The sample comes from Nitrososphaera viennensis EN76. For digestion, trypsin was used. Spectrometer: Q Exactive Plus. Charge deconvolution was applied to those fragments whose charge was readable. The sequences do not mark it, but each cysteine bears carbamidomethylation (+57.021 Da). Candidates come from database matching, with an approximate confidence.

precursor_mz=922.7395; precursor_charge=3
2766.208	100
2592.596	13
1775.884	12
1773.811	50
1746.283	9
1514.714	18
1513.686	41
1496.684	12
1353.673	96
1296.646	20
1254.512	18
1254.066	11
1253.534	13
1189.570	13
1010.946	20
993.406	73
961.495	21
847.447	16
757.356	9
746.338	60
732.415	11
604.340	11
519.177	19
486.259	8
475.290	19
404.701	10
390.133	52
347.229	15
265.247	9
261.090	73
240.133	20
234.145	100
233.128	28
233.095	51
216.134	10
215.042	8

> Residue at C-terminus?
K (lysine).

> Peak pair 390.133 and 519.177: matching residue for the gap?
Peak-to-peak difference 129.044; matches glutamate (E), residue mass 129.043.

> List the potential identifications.
MEEEKVSCPYCGSTFNDKEQLSK [99%]

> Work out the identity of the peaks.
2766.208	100 precursor
2592.596	13 unassigned
1775.884	12 unassigned
1773.811	50 y15
1746.283	9 unassigned
1514.714	18 unassigned
1513.686	41 y13
1496.684	12 y13-NH3
1353.673	96 y12
1296.646	20 y11
1254.512	18 unassigned
1254.066	11 unassigned
1253.534	13 b10
1189.570	13 unassigned
1010.946	20 y17^2
993.406	73 b8
961.495	21 y8
847.447	16 y7
757.356	9 y13^2
746.338	60 b6
732.415	11 y6
604.340	11 y5
519.177	19 b4
486.259	8 int. EEKV
475.290	19 y4
404.701	10 unassigned
390.133	52 b3
347.229	15 y3
265.247	9 unassigned
261.090	73 b2
240.133	20 unassigned
234.145	100 y2
233.128	28 unassigned
233.095	51 a2
216.134	10 y2-H2O
215.042	8 unassigned

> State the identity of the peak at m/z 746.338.
At m/z 746.338: b6, corresponding to the first 6 residues (MEEEKV), charge 1+.

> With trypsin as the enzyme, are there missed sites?
The enzyme failed to cut after K5 and K18, giving a count of 2.